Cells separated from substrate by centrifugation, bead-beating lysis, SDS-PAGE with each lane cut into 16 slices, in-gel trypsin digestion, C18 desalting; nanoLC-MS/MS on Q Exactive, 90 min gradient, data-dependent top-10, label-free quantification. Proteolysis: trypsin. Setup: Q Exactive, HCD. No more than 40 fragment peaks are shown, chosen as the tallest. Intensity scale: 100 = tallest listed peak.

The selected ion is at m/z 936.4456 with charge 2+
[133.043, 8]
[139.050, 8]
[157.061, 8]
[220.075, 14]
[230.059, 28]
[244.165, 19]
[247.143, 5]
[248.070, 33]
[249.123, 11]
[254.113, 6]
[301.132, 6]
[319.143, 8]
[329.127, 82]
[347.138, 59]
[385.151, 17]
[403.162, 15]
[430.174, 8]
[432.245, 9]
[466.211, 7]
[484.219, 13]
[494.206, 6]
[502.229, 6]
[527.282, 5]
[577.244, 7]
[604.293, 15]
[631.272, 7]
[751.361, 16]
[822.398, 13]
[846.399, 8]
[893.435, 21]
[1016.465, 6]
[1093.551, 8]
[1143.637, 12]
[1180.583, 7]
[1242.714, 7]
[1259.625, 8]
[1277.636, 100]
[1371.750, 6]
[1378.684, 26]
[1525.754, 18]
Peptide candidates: {"C[+57.0215]SVFTPSSIAAFGDSTPK": "firm"}
Modified residues: carbamidomethylation on C1
Mass error: -0.2 ppm
Intensity explained: 80%
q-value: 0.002
Source protein: Nucleoside-diphosphate-sugar epimerase (SAMN05660923_00475, A0A1H2SM35)
Organism: Tepidimicrobium xylanilyticum
Observed mass: 1870.877 Da
Termini: one end was not made by the enzyme
Order not shown by the fragments: C1-S2, S8-I9, G13-D14, S15-T16, P17-K18
Fragment ions: 244.17 y2 +PK | 432.25 y4 +ST | 604.29 y6 +GD | 751.36 y7 +F | 822.40 y8 +A | 893.44 y9 +A | 1093.55 y11 +SI | 1180.58 y12 +S | 1277.64 y13 +P | 1378.68 y14 +T | 1525.75 y15 +F | 248.07 b2 +C[+57.0215]S | 347.14 b3 +V | 494.21 b4 +F | 1259.63 y13-H2O | 230.06 b2-H2O | 329.13 b3-H2O | 577.24 b5-H2O | 133.04 a1 | 220.08 a2 | 319.14 a3 | 466.21 a4 | 247.14 int(VF) | 249.12 int(FT) | 527.28 int(PSSIAA)